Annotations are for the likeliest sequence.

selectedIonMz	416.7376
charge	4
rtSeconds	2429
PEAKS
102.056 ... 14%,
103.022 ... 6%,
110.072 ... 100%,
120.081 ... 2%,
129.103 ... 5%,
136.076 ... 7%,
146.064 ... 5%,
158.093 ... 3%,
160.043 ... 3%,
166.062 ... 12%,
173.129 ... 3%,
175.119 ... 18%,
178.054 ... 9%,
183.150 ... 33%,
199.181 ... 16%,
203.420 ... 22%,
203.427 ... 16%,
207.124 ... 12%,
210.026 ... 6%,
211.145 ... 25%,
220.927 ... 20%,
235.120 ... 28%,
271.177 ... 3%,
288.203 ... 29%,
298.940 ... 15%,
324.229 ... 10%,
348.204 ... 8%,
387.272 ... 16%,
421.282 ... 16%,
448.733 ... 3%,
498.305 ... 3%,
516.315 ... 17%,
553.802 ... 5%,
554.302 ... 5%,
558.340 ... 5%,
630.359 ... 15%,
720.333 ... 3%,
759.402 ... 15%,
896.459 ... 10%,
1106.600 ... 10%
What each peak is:
y(1)+ +R: 175.119
y(2)+ +L: 288.203
y(3)+ +V: 387.272
y(4)+ +E: 516.315
y(5)+ +N: 630.359
y(6)+ +E: 759.402
y(7)+ +H: 896.459
y(7)++: 448.733
y(9)+ +PL: 1106.600
y(9)++: 553.802
b(2)+ +PL: 211.145
b(3)+ +L: 324.229
b(4)+ +P: 421.282
b(5)+ +H: 558.340
y(1)-NH3+: 158.093
y(2)-NH3+: 271.177
y(4)-H2O+: 498.305
a(2)+: 183.150
int(PH-CO): 207.124
int(PH): 235.120
int(LPH): 348.204
int(PLHENE): 720.333
immonium E: 102.056
immonium H: 110.072
y(9)++ isotope: 554.302
Shortlist:
1) PLLPHPLHENEVLR | secure
Matched intensity: 73% | Cleavages seen: 11 of 13

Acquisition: The sample originates from Homo sapiens. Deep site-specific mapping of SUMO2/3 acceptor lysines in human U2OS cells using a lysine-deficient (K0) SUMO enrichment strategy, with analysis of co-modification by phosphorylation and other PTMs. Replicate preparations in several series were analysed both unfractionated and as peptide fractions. Conditions of this sample: strain: U2OS; material: cells; method: Q Exactive HF; fraction: F2. The spectra were recorded with HCD fragmentation.